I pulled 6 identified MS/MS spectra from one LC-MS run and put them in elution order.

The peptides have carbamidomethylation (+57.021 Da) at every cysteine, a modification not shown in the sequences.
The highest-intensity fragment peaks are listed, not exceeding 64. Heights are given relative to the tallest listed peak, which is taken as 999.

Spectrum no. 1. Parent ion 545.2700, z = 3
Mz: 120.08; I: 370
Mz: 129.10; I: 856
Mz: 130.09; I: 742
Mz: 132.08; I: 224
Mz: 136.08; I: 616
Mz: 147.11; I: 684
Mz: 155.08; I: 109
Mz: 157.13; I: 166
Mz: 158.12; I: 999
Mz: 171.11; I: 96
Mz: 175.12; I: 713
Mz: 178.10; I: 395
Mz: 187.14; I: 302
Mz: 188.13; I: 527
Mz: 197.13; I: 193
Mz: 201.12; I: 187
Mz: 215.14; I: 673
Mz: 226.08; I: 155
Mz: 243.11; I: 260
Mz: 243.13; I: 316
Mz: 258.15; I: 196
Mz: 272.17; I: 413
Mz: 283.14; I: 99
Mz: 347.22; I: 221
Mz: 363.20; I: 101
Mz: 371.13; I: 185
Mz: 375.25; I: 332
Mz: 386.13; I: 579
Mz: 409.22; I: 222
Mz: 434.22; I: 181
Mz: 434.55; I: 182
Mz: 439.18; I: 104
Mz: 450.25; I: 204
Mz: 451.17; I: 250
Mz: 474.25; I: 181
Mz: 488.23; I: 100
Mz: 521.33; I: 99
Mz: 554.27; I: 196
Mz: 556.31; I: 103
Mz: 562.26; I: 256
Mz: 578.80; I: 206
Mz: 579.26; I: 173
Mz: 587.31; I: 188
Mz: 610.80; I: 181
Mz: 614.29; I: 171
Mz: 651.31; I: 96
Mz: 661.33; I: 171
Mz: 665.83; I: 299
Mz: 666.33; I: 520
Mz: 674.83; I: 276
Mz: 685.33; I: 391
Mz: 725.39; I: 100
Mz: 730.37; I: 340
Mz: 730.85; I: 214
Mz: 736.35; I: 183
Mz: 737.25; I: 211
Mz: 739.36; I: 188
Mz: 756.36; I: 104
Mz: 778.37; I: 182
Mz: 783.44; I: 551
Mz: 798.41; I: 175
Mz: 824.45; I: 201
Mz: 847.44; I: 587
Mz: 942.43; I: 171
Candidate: (carb)-LEQIDGHIAEHNSK
Reliability: 0.99
PTMs: carbamylation on the N-terminus | Organism: Homo sapiens | Stretches of unproven order: D5-H7, E10-S13
Assigned peaks: 147.11 (y1), 614.29 (y5), 685.33 (y6), 798.41 (y7), 554.27 (y10^2), 610.80 (y11^2), 674.83 (y12^2), 739.36 (y13^2), 130.09 (y1-NH3), 488.23 (y9-NH3^2), 665.83 (y12-H2O^2), 666.33 (y12-NH3^2), 730.85 (y13-NH3^2), 129.10 (a1), 258.15 (a2)

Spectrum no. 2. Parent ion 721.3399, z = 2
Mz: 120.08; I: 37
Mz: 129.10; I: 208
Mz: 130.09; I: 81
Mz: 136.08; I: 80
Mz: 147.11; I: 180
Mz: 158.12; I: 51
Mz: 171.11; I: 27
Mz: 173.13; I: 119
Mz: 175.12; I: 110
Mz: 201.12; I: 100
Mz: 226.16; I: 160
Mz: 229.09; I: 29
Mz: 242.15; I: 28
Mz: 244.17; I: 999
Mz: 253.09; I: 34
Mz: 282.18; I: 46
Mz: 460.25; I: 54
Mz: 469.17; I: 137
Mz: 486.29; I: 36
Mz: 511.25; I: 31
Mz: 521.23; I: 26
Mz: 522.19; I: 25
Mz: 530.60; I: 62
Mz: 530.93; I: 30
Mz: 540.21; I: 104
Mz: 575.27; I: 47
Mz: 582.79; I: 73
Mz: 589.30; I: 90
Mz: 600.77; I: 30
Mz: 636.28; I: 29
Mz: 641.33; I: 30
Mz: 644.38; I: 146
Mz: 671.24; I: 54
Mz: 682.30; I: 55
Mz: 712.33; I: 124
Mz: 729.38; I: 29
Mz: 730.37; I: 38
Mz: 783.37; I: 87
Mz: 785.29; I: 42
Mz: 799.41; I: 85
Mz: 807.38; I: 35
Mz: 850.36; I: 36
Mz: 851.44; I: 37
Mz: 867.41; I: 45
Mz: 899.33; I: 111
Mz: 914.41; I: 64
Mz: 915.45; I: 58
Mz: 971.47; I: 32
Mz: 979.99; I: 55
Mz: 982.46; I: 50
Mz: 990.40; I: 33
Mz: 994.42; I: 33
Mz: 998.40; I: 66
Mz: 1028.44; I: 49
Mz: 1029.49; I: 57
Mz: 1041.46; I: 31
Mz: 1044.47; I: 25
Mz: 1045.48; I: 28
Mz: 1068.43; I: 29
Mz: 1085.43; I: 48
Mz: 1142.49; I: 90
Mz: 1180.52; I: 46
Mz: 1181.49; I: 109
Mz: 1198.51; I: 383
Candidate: LSVNNMAHDTDPK
Reliability: 0.99
PTMs: none | Organism: Homo sapiens | Stretches of unproven order: L1-S2, T10-D11
Assigned peaks: 147.11 (y1), 244.17 (y2), 460.25 (y4), 575.27 (y5), 712.33 (y6), 783.37 (y7), 914.41 (y8), 1028.44 (y9), 1142.49 (y10), 201.12 (b2), 730.37 (b7), 867.41 (b8), 982.46 (b9), 1198.51 (b11), 129.10 (y1-H2O), 130.09 (y1-NH3), 226.16 (y2-H2O), 282.18 (b3-H2O), 511.25 (b5-NH3), 1180.52 (b11-H2O), 1181.49 (b11-NH3), 173.13 (a2), 229.09 (int. NN), 253.09 (int. HD), 469.17 (int. HDTD)

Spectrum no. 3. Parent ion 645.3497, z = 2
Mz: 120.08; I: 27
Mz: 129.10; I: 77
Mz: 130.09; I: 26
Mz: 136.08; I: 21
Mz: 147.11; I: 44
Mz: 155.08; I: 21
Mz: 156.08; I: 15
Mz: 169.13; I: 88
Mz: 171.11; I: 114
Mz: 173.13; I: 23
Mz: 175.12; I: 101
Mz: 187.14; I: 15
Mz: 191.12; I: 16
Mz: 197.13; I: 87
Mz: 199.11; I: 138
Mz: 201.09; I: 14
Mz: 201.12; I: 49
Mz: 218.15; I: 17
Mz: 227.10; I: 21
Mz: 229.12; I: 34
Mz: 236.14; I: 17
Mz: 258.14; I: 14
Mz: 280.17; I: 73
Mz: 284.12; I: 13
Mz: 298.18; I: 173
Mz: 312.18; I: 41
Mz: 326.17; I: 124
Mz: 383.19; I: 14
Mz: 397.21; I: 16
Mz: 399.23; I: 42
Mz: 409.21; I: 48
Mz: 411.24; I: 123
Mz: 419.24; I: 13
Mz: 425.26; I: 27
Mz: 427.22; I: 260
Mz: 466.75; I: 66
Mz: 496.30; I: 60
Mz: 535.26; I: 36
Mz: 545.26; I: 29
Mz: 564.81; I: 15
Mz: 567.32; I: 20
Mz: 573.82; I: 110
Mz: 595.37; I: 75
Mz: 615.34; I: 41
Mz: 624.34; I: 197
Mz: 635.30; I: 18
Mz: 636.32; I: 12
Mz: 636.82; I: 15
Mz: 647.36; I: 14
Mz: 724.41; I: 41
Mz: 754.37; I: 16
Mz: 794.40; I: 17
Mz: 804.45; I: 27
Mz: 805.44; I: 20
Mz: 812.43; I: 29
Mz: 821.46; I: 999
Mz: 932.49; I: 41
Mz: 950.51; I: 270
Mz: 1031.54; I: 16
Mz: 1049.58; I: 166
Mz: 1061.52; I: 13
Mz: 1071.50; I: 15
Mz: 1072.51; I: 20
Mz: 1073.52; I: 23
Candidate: (ac)-TPVEPEVAIHR
Reliability: 0.90
PTMs: acetylation on the N-terminus | Organism: Homo sapiens | Stretches of unproven order: none
Assigned peaks: 175.12 (y1), 312.18 (y2), 425.26 (y3), 496.30 (y4), 595.37 (y5), 724.41 (y6), 821.46 (y7), 411.24 (y7^2), 950.51 (y8), 1049.58 (y9), 573.82 (y10^2), 804.45 (y7-NH3), 932.49 (y8-H2O), 466.75 (y8-H2O^2), 564.81 (y10-H2O^2), 169.13 (int. PV-CO), 171.11 (int. VA), 197.13 (int. PV), 199.11 (int. EP-CO), 201.12 (int. VE-CO), 227.10 (int. EP), 229.12 (int. VE), 326.17 (int. PVE), 397.21 (int. PEVA)

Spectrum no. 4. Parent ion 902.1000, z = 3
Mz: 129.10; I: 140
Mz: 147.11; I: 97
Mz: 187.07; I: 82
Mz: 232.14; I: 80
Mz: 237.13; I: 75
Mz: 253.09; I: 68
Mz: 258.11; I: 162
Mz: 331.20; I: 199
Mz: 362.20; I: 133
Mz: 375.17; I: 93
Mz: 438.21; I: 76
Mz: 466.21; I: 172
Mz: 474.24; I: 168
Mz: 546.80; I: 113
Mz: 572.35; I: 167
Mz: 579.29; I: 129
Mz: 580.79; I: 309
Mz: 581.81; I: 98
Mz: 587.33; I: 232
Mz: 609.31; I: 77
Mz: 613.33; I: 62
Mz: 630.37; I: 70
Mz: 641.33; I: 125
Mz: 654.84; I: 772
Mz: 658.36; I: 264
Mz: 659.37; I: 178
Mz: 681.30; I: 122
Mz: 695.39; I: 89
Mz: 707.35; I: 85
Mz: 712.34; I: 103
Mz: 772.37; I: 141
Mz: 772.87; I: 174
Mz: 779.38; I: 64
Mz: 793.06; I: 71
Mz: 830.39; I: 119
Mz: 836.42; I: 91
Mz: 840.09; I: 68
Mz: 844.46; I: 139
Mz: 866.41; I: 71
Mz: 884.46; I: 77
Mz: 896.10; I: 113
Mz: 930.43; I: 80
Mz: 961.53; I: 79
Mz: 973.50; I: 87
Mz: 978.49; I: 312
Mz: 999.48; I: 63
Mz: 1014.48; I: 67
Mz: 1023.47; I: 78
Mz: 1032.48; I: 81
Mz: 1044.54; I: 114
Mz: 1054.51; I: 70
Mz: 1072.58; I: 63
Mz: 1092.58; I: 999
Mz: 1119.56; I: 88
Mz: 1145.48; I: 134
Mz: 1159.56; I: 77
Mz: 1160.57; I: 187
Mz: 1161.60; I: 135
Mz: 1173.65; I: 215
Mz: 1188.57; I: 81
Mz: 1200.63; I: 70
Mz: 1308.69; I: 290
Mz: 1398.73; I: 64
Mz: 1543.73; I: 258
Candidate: DAAAHLQTSHKPSAEDAEGQSPLSQK at M+1
Reliability: 0.90
PTMs: none | Organism: Homo sapiens | Stretches of unproven order: D1-A2, A4-H5, T8-H10, P12-E15, G19-Q20, P22-L23, S24-Q25
Assigned peaks: 147.11 (y1), 362.20 (y3), 572.35 (y5), 659.37 (y6), 844.46 (y8), 973.50 (y9), 1044.54 (y10), 1159.56 (y11), 1543.73 (y15), 772.37 (y15^2), 836.42 (y16^2), 1119.56 (y21^2), 187.07 (b2), 258.11 (b3), 466.21 (b5), 579.29 (b6), 707.35 (b7), 1032.48 (b10), 1160.57 (b11), 580.79 (b11^2), 772.87 (b15^2), 830.39 (b16^2), 930.43 (b18^2), 129.10 (y1-H2O), 1054.51 (y20-NH3^2), 1014.48 (b10-H2O), 438.21 (a5), 896.10 (p-NH3^3)

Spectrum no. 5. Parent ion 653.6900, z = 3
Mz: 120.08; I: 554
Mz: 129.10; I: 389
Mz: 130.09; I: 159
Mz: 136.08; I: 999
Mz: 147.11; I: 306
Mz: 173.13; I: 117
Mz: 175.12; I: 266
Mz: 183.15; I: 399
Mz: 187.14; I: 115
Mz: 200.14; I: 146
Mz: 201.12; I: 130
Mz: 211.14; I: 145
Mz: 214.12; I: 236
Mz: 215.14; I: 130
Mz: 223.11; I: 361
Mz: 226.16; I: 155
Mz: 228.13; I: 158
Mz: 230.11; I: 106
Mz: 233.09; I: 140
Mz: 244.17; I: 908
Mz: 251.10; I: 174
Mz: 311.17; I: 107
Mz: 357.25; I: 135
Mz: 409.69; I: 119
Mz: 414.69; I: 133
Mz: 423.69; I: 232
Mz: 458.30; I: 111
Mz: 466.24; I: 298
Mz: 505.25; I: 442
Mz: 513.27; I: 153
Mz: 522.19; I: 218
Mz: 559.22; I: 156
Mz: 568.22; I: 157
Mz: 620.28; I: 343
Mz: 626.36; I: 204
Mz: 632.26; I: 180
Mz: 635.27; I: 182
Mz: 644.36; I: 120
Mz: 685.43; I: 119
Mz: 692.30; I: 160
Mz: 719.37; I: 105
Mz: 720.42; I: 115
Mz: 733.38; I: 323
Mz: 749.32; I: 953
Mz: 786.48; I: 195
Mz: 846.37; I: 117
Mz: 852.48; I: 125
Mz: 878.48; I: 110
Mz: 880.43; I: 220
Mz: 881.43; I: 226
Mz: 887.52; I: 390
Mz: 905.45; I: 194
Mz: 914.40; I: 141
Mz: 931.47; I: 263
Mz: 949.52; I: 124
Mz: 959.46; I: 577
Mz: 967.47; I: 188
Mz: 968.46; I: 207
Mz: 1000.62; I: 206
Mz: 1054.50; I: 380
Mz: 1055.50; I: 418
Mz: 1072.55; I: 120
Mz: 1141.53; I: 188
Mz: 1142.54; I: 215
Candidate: (ac)-GSYGDLGGPIITTQVTIPK
Reliability: 0.90
PTMs: acetylation on the N-terminus | Organism: Homo sapiens | Stretches of unproven order: G1-D5, Q14-V15
Assigned peaks: 147.11 (y1), 244.17 (y2), 357.25 (y3), 458.30 (y4), 685.43 (y6), 786.48 (y7), 887.52 (y8), 1000.62 (y9), 522.19 (b5), 635.27 (b6), 692.30 (b7), 749.32 (b8), 846.37 (b9), 959.46 (b10), 1072.55 (b11), 129.10 (y1-H2O), 130.09 (y1-NH3), 226.16 (y2-H2O), 878.48 (y17-NH3^2), 1054.50 (b11-H2O), 931.47 (a10), 228.13 (int. LGG), 136.08 (Imm-Y), 1055.50 (b11-H2O+i)

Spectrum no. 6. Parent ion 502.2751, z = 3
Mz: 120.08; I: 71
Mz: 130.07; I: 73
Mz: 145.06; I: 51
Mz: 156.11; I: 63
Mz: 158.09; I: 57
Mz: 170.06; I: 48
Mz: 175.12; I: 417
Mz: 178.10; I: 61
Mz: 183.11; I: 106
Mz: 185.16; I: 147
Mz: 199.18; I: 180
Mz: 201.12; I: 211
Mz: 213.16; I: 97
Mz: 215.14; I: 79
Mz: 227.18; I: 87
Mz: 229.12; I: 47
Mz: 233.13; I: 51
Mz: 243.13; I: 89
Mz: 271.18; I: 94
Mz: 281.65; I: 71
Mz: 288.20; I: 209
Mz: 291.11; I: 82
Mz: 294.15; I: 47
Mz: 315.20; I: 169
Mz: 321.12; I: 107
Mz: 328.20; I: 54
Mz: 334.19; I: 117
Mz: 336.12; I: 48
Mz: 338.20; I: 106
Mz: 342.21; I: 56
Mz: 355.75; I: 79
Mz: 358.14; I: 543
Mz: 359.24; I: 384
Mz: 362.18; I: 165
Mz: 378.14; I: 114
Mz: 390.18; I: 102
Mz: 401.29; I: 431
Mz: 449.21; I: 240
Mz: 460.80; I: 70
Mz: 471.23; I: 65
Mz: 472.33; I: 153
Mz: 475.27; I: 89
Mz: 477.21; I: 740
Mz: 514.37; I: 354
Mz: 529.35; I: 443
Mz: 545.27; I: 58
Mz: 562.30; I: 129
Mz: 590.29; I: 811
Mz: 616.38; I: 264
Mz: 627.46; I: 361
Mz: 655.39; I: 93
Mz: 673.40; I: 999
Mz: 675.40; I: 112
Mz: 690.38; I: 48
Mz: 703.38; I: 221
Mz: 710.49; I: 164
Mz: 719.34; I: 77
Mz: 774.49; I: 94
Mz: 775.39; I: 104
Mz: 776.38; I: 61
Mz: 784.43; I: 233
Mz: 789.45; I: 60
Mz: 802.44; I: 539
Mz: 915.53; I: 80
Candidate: (ac)-DYGVLLEGSGLALR
Reliability: 0.90
PTMs: acetylation on the N-terminus | Organism: Homo sapiens | Stretches of unproven order: D1-L5
Assigned peaks: 175.12 (y1), 288.20 (y2), 359.24 (y3), 472.33 (y4), 529.35 (y5), 616.38 (y6), 673.40 (y7), 802.44 (y8), 915.53 (y9), 158.09 (y1-NH3), 271.18 (y2-NH3), 342.21 (y3-NH3), 655.39 (y7-H2O), 328.20 (y7-H2O^2), 784.43 (y8-H2O), 145.06 (int. GS), 185.16 (int. VL-CO), 199.18 (int. LL-CO), 213.16 (int. VL), 215.14 (int. LE-CO), 227.18 (int. LL), 243.13 (int. LE)

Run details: The material is from Homo sapiens. Proteolysis was carried out with trypsin. Dissociation method: HCD.